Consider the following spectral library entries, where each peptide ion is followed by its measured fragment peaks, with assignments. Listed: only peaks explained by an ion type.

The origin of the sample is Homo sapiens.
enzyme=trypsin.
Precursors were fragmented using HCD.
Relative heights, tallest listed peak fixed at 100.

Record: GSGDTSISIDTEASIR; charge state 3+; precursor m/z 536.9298
[
1. 117.066 <10> "a_2"
2. 145.061 <20> "b_2"
3. 173.129 <25> "SI-CO internal"
4. 175.120 <10> "y_1"
5. 189.087 <8> "TS internal"
6. 201.124 <22> "SI internal"
7. 217.083 <9> "DT internal"
8. 229.119 <8> "ID internal"
9. 231.098 <6> "TE internal"
10. 288.204 <8> "y_2"
11. 312.156 <11> "IDT-H2O internal"
12. 316.150 <13> "SID internal"
13. 317.110 <10> "b_4"
14. 330.167 <13> "IDT internal"
15. 338.684 <12> "y_6++"
16. 375.236 <34> "y_3"
17. 387.196 <11> "y_7-H2O++"
18. 400.146 <7> "b_5-H2O"
19. 418.157 <13> "b_5"
20. 443.737 <6> "y_8-H2O++"
21. 446.273 <100> "y_4"
22. 487.180 <10> "b_6-H2O"
23. 487.252 <8> "y_9-H2O++"
24. 575.316 <58> "y_5"
25. 600.264 <24> "b_7-H2O"
26. 618.275 <15> "b_7"
27. 676.363 <56> "y_6"
28. 687.296 <24> "b_8-H2O"
29. 705.301 <12> "b_8"
30. 723.863 <8> "y_14-H2O++"
31. 773.382 <26> "y_7-H2O"
32. 791.391 <88> "y_7"
33. 886.465 <6> "y_8-H2O"
34. 904.482 <10> "y_8"
35. 933.420 <12> "b_10"
36. 973.497 <16> "y_9-H2O"
37. 991.507 <20> "y_9"
38. 1016.454 <10> "b_11-H2O"
]
Certainty: 99%

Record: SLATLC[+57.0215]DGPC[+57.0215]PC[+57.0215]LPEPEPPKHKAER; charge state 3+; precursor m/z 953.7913
[
1. 199.108 <6> "PE-CO internal"
2. 201.123 <65> "b_2"
3. 215.139 <5> "TL internal"
4. 227.103 <13> "PE internal"
5. 230.096 <8> "PC[+57.0215]-CO internal"
6. 258.091 <22> "PC[+57.0215] internal"
7. 272.160 <29> "b_3"
8. 276.065 <8> "C[+57.0215]D internal"
9. 315.112 <7> "GPC[+57.0215] internal"
10. 323.208 <6> "PPK internal"
11. 355.197 <39> "b_4-H2O"
12. 371.174 <16> "PC[+57.0215]L internal"
13. 373.208 <28> "b_4"
14. 375.202 <9> "y_3"
15. 430.139 <5> "C[+57.0215]DGP internal"
16. 433.252 <7> "y_7++"
17. 453.195 <5> "PEPE internal"
18. 458.295 <5> "a_5"
19. 468.282 <15> "b_5-H2O"
20. 481.780 <58> "y_8++"
21. 486.291 <6> "b_5"
22. 503.294 <13> "y_4"
23. 594.827 <30> "y_10++"
24. 597.271 <9> "PC[+57.0215]LPE internal"
25. 640.353 <19> "y_5"
26. 707.875 <33> "y_12++"
27. 764.418 <10> "y_13++"
28. 865.502 <12> "y_7"
29. 892.959 <60> "y_15++"
30. 962.552 <83> "y_8"
31. 972.971 <7> "y_16++"
32. 1021.503 <23> "y_17++"
33. 1041.506 <5> "y_18-NH3++"
34. 1050.012 <82> "y_18++"
35. 1107.525 <30> "y_19++"
36. 1178.537 <7> "y_20-H2O++"
37. 1179.034 <11> "b_21++"
38. 1187.543 <50> "y_20++"
39. 1188.656 <56> "y_10"
40. 1244.093 <21> "y_21++"
41. 1294.612 <15> "y_22++"
42. 1317.687 <8> "y_11"
43. 1330.130 <15> "y_23++"
44. 1397.731 <5> "y_12-NH3"
45. 1414.744 <100> "y_12"
46. 1527.830 <11> "y_13"
47. 1784.911 <17> "y_15"
]
Certainty: 99%

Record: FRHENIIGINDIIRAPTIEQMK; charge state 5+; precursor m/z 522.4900
[
1. 101.071 <8> "Imm-Q"
2. 102.055 <9> "Imm-E"
3. 104.053 <10> "Imm-M"
4. 110.072 <17> "Imm-H"
5. 120.081 <40> "Imm-F"
6. 129.102 <24> "y_1-H2O"
7. 130.086 <15> "y_1-NH3"
8. 143.118 <15> "IG-CO internal"
9. 147.113 <28> "y_1"
10. 171.113 <10> "IG internal"
11. 230.077 <8> "ND internal"
12. 278.153 <22> "y_2"
13. 342.664 <66> "b_5++"
14. 388.201 <9> "y_3-H2O"
15. 389.183 <12> "y_3-NH3"
16. 399.206 <48> "b_6++"
17. 400.181 <8> "GIND internal"
18. 406.211 <8> "y_3"
19. 455.748 <13> "b_7++"
20. 484.256 <60> "b_8++"
21. 517.243 <15> "y_4-H2O"
22. 535.254 <25> "y_4"
23. 540.802 <10> "b_9++"
24. 593.833 <100> "y_10++"
25. 648.341 <14> "y_5"
26. 650.376 <27> "y_11++"
27. 655.335 <16> "b_11++"
28. 684.320 <40> "b_5"
29. 707.889 <19> "y_12++"
30. 764.910 <8> "y_13++"
31. 769.412 <15> "a_6"
32. 797.405 <40> "b_6"
33. 882.497 <9> "a_7"
34. 910.489 <24> "b_7"
35. 967.505 <41> "b_8"
]
Certainty: 90%